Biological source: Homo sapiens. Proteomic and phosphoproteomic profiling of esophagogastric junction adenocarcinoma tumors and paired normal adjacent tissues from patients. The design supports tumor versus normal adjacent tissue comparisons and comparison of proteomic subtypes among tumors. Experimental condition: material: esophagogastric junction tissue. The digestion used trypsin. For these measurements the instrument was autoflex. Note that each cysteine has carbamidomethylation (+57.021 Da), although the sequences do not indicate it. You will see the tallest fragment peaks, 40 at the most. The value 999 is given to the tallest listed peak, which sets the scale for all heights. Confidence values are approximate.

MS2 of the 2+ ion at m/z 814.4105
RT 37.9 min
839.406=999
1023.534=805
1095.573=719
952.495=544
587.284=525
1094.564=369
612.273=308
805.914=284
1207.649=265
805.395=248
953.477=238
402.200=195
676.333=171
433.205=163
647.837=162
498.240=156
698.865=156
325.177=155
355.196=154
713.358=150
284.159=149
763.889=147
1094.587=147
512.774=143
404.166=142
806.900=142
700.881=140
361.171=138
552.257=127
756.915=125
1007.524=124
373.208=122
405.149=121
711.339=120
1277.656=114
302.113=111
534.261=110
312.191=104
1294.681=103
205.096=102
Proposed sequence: TMTSLAALQVGGHGER (confidence 99%)
Chemical formula: C67H114N22O23S
Theoretical neutral mass: 1626.8148 Da
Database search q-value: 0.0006
Measured neutral mass: 1626.806 Da
Specificity: one end was not made by the enzyme
Explained peaks:
ion	m/z
int. TSLA	373.208
y4	498.240
b5	534.261
b6-H2O	587.284
y6	612.273
y13++	647.837
b7	676.333
y7	711.339
y15++	763.889
p-H2O++	805.395
p-NH3++	805.914
y8	839.406
y9	952.495
y10	1023.534
y11	1094.564
y12	1207.649
y13-NH3	1277.656
y13	1294.681